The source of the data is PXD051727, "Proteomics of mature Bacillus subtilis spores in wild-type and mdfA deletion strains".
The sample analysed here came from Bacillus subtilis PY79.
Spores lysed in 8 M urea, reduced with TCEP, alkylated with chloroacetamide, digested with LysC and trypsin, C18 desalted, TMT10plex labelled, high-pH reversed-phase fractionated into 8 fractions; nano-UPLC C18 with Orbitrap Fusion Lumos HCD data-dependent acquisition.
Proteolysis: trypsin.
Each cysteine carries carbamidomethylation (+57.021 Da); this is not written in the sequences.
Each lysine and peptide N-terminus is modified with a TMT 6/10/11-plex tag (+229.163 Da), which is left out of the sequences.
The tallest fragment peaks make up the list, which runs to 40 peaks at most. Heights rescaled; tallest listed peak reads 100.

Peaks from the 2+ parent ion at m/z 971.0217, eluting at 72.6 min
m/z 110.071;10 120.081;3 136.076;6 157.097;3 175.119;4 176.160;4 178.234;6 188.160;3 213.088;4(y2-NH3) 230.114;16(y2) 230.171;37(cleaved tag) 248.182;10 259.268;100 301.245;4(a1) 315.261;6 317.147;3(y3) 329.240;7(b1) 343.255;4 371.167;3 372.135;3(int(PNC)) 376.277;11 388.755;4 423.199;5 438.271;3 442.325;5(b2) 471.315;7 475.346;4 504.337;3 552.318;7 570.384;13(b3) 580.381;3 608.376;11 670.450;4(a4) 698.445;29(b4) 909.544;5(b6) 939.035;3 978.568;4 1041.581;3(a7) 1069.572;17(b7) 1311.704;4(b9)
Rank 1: VLQQPNCLEVTISPN
ID confidence: 99%
Lower-ranked matches: none found
Modifications: only the fixed ones
Molecular formula: C81[13C]4H142N21[15N]O27S
Monoisotopic mass: 1940.0240 Da
Error: +2.5 ppm
Explained intensity: 40%
Backbone bonds with an ion: 9 of 14
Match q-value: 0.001
Protein match: Spore coat protein E (cotE, P14016)
Residues: 107-121
Termini: one end was not made by the enzyme